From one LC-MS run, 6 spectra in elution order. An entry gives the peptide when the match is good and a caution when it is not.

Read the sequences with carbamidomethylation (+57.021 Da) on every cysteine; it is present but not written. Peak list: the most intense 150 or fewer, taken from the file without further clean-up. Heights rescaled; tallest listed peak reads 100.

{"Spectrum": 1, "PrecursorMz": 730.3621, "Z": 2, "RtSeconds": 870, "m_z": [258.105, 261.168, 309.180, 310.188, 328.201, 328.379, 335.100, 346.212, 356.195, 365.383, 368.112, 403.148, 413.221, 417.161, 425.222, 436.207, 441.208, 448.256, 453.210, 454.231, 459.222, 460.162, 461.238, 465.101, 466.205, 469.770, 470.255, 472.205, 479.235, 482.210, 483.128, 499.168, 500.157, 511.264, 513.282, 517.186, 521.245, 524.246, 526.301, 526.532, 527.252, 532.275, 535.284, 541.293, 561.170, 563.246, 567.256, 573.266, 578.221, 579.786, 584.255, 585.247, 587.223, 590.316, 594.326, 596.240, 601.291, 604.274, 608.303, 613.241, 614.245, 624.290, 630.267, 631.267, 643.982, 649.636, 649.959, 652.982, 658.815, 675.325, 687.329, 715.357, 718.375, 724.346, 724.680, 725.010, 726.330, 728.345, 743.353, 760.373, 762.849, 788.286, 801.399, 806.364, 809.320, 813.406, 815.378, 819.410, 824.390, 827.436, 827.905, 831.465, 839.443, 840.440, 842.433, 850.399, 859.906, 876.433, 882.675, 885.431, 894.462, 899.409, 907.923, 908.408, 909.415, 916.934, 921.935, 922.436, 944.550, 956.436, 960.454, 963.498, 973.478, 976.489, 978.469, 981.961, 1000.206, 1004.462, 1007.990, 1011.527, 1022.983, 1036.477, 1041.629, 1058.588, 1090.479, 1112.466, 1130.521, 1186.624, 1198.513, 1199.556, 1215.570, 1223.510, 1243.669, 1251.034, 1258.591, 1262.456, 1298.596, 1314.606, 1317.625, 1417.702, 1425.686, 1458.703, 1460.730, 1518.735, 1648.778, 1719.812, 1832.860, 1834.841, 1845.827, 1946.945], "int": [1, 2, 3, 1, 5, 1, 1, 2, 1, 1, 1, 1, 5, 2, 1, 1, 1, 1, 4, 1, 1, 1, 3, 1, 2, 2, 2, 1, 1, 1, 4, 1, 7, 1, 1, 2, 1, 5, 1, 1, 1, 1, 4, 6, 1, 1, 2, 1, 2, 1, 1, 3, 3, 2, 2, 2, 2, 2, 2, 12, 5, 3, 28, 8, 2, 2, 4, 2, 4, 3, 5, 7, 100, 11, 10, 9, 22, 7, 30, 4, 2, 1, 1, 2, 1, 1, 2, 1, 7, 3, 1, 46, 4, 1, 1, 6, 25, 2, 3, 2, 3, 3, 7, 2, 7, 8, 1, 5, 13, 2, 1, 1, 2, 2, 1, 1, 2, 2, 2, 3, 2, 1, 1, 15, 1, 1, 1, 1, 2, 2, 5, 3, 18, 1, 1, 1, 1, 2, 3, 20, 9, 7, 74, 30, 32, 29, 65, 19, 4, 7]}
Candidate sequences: unidentified
Part of the spectrum fits: GCGQNIIPSSTGAAK, 2+, precursor 730.86. Ions: b5 517.19, b6 630.27, y8 718.38, b7 743.35, y11 1058.59, y13 1243.67, b14 1314.61

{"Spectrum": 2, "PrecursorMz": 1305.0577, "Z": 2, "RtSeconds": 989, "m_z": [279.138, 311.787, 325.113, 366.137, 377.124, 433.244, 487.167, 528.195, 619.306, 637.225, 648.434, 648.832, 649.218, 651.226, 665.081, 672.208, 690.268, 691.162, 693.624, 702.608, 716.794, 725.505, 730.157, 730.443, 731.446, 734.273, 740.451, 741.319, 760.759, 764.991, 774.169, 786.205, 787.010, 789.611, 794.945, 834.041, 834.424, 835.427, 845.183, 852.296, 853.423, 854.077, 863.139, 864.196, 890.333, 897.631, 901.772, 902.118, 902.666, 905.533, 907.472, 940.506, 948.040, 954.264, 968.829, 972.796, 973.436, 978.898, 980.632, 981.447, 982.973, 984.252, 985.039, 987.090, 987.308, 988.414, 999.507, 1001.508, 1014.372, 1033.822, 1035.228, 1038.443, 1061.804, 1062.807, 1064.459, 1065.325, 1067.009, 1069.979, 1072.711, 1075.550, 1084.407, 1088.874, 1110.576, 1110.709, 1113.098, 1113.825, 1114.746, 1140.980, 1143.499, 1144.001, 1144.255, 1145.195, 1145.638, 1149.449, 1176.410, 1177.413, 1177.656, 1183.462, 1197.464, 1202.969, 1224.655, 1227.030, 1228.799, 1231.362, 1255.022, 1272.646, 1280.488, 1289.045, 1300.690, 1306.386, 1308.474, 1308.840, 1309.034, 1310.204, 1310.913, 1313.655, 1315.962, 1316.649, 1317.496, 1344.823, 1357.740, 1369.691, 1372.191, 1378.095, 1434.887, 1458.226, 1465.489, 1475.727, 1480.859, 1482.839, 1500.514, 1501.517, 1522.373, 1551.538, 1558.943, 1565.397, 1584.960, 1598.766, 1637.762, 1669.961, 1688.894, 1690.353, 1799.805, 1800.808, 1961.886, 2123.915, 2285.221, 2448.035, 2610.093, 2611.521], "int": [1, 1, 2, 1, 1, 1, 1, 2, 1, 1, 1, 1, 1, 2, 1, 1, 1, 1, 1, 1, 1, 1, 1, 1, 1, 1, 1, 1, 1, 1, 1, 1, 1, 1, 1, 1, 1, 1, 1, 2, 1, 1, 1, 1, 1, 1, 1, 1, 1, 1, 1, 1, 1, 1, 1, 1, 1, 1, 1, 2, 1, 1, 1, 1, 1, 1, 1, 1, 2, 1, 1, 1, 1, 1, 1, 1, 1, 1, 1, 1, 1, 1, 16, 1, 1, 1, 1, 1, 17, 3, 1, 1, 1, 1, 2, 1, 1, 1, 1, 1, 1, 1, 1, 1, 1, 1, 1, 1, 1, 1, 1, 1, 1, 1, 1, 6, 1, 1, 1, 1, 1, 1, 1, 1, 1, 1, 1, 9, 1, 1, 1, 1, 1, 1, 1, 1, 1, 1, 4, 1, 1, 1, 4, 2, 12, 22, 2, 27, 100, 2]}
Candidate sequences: unidentified

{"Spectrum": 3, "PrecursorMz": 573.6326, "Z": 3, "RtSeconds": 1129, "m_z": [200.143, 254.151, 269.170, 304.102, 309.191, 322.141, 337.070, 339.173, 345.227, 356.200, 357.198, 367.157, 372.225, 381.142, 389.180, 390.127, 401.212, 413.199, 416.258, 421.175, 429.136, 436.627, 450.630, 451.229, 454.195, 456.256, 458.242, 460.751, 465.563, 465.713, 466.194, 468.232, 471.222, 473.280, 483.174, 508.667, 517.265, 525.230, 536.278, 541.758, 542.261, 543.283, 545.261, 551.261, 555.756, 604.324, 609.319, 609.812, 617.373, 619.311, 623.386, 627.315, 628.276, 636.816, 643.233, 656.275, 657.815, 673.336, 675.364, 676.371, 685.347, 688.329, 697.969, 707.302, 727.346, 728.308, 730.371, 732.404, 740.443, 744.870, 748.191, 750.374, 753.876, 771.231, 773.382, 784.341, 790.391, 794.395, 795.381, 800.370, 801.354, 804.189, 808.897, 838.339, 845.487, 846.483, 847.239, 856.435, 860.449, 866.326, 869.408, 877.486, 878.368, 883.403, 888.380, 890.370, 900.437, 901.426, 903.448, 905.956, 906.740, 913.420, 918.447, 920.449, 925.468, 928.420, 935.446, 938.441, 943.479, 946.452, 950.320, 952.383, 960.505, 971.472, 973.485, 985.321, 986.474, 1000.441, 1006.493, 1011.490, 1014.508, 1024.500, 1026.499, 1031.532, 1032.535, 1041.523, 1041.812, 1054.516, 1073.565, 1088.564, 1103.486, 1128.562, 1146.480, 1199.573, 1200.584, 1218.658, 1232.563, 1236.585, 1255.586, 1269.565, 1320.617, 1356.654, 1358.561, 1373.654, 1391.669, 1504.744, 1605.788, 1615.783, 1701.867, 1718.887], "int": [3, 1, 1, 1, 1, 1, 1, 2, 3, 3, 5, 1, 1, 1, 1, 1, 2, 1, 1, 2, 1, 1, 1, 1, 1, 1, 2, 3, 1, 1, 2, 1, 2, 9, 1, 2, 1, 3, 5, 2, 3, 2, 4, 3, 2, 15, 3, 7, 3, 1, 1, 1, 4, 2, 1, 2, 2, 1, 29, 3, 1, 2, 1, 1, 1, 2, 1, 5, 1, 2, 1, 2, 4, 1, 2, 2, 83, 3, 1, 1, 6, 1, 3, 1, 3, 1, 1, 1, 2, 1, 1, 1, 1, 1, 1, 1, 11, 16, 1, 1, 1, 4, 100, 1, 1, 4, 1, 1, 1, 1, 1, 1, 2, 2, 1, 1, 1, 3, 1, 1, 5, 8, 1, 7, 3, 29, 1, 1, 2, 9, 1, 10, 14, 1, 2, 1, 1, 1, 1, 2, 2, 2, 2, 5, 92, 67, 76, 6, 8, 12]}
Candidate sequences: none found
Part of the spectrum fits: NLQDAMQVAR, 2+, precursor 573.29. Ions: y3 345.23, b4 471.22, y4 473.28, b5 542.26, y5 604.32, y6 675.36, y7 790.39, b7 801.35, y8 918.45, y9 1031.53

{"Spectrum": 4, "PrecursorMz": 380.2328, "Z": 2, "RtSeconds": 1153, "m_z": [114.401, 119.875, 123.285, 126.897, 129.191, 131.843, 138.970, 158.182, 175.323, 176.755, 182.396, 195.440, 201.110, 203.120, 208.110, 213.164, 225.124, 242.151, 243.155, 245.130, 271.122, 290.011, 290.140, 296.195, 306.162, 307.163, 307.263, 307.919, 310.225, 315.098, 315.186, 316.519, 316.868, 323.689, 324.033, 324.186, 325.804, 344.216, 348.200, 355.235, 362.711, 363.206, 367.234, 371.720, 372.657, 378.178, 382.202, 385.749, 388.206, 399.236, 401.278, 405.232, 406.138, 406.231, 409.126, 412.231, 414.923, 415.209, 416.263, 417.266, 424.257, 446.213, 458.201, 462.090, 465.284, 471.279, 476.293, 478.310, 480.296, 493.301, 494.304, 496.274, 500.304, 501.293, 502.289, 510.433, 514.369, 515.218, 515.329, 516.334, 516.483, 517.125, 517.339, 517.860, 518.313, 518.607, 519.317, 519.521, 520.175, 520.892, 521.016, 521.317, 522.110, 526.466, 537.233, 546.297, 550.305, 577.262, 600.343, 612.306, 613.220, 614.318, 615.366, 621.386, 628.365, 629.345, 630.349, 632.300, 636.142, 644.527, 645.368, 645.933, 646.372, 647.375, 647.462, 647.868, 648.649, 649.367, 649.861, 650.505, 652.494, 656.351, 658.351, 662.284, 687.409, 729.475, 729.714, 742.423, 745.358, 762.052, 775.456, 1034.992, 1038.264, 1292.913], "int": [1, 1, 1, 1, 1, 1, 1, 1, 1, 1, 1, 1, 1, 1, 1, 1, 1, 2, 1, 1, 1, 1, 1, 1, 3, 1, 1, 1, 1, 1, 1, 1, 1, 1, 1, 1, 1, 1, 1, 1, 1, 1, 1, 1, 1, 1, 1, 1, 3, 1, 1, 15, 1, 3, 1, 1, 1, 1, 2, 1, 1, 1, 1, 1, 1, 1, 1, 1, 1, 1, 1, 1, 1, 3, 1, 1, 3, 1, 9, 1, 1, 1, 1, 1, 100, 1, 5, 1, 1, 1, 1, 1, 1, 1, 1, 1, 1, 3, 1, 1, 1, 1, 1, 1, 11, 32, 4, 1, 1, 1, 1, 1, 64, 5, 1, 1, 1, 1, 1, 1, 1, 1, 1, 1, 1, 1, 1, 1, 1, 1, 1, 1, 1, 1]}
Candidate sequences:
* VAAIVMR	0.30
Explained peaks: {"306.16": "y2", "405.23": "y3", "518.31": "y4", "242.15": "b3", "355.24": "b4", "388.21": "y3-NH3", "500.30": "y4-H2O", "501.29": "y4-NH3", "371.72": "precursor-NH3^2+", "243.16": "b3 13C", "307.16": "y2 13C", "519.32": "y4 13C"}

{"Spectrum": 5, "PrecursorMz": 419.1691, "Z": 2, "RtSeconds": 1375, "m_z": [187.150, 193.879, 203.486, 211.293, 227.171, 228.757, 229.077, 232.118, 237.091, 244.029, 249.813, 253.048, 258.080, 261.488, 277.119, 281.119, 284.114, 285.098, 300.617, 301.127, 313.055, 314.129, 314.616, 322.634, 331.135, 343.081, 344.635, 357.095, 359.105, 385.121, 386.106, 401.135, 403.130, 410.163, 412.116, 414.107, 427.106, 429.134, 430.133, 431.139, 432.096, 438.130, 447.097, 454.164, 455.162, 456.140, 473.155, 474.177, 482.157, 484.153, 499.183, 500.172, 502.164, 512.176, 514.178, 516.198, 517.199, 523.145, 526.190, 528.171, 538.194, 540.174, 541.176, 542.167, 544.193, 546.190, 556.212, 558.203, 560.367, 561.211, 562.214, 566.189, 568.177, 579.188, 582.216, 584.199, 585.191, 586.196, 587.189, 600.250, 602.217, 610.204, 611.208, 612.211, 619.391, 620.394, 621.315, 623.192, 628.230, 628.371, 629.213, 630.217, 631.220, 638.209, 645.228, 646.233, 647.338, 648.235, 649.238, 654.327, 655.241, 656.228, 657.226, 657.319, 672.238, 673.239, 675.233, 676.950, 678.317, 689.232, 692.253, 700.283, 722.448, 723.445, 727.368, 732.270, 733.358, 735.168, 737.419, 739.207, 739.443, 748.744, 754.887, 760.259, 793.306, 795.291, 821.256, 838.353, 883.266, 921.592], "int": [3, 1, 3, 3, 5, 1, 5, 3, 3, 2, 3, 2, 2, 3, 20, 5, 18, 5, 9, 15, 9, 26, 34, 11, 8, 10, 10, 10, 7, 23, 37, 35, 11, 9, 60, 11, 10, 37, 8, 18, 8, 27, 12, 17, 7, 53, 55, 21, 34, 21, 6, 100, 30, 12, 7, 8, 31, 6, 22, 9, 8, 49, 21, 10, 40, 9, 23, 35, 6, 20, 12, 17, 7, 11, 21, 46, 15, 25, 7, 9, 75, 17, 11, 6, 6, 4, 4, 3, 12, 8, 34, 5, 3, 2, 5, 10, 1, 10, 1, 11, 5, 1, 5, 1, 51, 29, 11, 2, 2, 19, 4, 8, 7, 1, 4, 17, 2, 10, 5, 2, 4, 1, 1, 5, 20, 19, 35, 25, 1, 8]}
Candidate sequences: no confident match

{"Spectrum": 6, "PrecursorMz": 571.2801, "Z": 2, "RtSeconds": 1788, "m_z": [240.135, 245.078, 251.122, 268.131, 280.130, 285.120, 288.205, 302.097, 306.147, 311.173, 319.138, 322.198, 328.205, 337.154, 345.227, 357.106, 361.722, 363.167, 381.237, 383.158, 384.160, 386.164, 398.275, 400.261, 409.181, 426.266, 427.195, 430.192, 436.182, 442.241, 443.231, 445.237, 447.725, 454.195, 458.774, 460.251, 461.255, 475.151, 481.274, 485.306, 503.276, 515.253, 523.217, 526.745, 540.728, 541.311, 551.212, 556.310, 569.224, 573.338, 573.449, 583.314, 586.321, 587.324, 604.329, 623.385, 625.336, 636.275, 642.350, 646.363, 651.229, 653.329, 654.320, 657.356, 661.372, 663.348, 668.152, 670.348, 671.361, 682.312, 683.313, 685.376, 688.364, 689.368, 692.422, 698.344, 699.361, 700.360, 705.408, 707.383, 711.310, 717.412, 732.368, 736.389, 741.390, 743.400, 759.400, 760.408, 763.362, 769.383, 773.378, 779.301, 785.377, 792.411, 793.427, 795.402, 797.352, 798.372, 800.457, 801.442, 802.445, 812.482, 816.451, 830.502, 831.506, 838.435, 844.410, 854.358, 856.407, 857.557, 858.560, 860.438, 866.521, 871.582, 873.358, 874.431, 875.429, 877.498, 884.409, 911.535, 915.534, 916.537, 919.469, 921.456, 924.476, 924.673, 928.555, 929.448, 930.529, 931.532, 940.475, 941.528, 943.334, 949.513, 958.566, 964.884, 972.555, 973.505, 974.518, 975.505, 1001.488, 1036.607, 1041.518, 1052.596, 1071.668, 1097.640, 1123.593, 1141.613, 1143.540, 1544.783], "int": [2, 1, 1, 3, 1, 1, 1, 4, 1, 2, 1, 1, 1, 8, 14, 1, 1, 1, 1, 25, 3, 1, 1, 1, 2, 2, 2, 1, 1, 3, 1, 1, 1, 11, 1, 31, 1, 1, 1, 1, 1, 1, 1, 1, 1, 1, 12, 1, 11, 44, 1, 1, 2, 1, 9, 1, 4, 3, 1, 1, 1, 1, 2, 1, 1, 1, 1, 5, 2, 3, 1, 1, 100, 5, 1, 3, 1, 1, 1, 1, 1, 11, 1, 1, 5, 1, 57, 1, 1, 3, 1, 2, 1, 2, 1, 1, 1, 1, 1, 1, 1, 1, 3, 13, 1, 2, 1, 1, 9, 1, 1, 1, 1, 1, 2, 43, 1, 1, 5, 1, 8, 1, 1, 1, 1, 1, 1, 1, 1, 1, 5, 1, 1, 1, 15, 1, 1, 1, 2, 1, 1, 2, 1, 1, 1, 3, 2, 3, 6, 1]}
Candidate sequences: none found

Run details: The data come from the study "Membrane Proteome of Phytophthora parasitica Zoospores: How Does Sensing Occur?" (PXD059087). In terms of species, the sample is from Phytophthora nicotianae. The sample: material: zoospore flagella membrane fraction; time: zoospore stage; medium: V8 liquid medium, then 2% water agar for 7 days, zoospores released in water; extract: membrane-enriched (Mem-PER), SDS-PAGE gel band in-gel tryptic digest. For digestion, trypsin was used. For these measurements the instrument was timsTOF Pro.